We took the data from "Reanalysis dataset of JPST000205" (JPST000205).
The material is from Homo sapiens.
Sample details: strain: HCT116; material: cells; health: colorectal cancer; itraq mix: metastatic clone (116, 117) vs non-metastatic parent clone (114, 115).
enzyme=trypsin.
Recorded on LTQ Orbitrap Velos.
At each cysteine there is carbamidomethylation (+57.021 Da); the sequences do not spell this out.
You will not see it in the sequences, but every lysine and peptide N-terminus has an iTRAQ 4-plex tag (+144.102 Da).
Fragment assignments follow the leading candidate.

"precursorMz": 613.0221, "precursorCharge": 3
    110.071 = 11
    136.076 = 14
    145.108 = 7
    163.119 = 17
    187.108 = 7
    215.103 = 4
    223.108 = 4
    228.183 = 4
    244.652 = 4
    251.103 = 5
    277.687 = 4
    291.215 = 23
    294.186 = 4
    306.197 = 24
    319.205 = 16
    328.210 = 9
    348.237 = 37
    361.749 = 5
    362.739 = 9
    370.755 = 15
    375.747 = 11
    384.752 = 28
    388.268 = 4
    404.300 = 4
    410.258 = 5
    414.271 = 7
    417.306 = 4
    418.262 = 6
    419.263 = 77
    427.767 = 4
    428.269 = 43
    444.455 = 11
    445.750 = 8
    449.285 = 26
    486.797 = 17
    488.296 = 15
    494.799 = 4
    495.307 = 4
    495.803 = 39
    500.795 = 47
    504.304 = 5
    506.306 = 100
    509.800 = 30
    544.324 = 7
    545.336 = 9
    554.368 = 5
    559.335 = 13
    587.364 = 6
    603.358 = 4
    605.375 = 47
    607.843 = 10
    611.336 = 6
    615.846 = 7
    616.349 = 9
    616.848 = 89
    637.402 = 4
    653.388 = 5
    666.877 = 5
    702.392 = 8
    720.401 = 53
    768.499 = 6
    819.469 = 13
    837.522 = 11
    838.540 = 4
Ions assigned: 506.31 y4, 616.85 b8(2+), 419.26 b5-18(2+), 720.40 y6, 605.38 y5, 500.80 b6-18(2+), 428.27 b5(2+), 348.24 y2, 509.80 b6(2+), 384.75 b4(2+), 449.29 y3, 291.22 y1, 319.21 b3-18(2+), 488.30 y4-18, 136.08 Imm-Y, 559.34 b7(2+), 819.47 y7, 110.07 Imm-H, 837.52 b5-18, 375.75 b4-18(2+), 607.84 b8-18(2+), 328.21 b3(2+), 702.39 y6-18, 187.11 int. VD-28, 768.50 b4, 587.36 y5-18, 554.37 b2, 251.10 int. SY, 637.40 b3-18, 223.11 int. SY-28, 244.65 y4-18(2+), 215.10 int. VD, 417.31 b1, 294.19 y5-18(2+), 277.69 b2(2+)
Call: KHTLSYVDVGTGK
Assignment confidence: 99%
Cleavages seen: 12 of 12 | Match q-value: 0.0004 | Protein's organism: Homo sapiens | Precursor neutral mass: 1836.044 Da